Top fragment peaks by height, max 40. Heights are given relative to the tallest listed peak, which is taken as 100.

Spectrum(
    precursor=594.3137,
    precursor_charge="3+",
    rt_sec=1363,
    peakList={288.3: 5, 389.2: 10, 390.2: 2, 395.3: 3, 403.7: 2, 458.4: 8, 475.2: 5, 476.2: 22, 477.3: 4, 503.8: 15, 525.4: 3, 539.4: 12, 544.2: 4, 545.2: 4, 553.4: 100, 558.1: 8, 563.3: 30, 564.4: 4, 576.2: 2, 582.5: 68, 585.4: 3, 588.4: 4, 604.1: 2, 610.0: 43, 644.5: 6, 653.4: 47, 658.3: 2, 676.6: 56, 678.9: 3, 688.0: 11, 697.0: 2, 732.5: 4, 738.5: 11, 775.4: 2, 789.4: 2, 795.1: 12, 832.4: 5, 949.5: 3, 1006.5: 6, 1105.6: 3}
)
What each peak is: 288.3 (y2), 389.2 (y3), 476.2 (y4), 563.3 (y5), 676.6 (y6), 775.4 (y7), 832.4 (y8), 525.4 (y10++), 604.1 (b3), 732.5 (b5), 789.4 (b6), 949.5 (b7), 1006.5 (b8), 503.8 (b8++), 1105.6 (b9), 553.4 (b9++), 610.0 (b10++), 653.4 (b11++), 458.4 (y4-H2O), 658.3 (y6-H2O), 544.2 (b9-H2O++), 738.5 (b13-H2O++), 795.1 (b14-H2O++), 576.2 (a3), 688.0 (b12-H2O++ or y14-NH3++), 477.3 (y4 isotope), 564.4 (y5 isotope)
Interpretation: [TMT6plex]-C[Carbamidomethyl]LTGAGC[Carbamidomethyl]GVLSSTLR, 99%
Elemental formula: C70[13C]4H130N21[15N]O24S2 | Matched intensity: 77% | Bond coverage: 10 of 14 | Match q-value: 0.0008 | Observed mass: 1779.919 Da | Order not fixed by the main ion series: C1-T3, G4-A5, L14-R15

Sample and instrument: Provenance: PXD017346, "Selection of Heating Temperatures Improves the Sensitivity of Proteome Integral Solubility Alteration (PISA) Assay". Source organism: Homo sapiens. The sample: material: cell line lysate. Enzymatic digestion was performed using trypsin. Instrument and fragmentation method: Orbitrap Fusion, CID. Low-resolution MS/MS; allow 0.5 m/z on fragment masses.